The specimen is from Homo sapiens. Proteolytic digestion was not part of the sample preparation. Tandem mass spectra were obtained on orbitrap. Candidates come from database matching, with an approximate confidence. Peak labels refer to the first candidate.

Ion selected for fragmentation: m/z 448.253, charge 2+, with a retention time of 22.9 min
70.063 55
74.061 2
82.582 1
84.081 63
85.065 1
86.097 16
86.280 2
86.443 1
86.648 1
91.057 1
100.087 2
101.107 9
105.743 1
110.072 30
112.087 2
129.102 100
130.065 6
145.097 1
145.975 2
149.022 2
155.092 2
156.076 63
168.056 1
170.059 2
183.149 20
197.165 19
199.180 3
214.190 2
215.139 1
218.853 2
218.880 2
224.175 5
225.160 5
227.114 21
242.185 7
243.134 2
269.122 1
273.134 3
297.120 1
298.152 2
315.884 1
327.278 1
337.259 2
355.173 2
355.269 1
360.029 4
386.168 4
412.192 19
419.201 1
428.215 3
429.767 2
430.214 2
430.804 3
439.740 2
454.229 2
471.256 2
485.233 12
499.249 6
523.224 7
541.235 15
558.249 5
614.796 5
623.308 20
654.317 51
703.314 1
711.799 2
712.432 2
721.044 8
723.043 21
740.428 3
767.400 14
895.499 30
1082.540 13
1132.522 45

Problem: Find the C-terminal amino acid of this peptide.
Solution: H (histidine).

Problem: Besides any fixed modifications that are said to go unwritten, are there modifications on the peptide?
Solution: Negative.

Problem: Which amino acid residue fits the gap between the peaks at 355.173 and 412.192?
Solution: For a gap of 57.019, the match is glycine (G), with residue mass 57.021.

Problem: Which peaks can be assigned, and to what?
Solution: 84.081 -> imm. K-NH3, 86.097 -> imm. L/I, 101.107 -> a1, 110.072 -> imm. H, 156.076 -> y1, 214.190 -> a2, 224.175 -> b2-H2O, 225.160 -> b2-NH3, 227.114 -> y2, 242.185 -> b2, 298.152 -> y3, 327.278 -> a3, 337.259 -> b3-H2O, 355.173 -> y4, 355.269 -> b3, 412.192 -> y5, 439.740 -> precursor-NH3²⁺, 523.224 -> y6-H2O, 541.235 -> y6, 654.317 -> y7, 712.432 -> a8, 740.428 -> b8, 767.400 -> y8, 895.499 -> precursor

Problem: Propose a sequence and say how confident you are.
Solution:
- KIIEGGAAH 99%

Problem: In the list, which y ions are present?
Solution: y1, y2, y3, y4, y5, y6, y7 and y8.

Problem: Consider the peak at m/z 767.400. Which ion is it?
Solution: For m/z 767.400, the assignment is y8: the last 8 residues (IIEGGAAH), charge 1+.

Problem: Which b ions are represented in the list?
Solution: b2, b3 and b8.

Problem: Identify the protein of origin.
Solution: Disks large homolog 4 (DLG4, P78352), residues 193 to 201 (not unique: other genes encoding it, 1).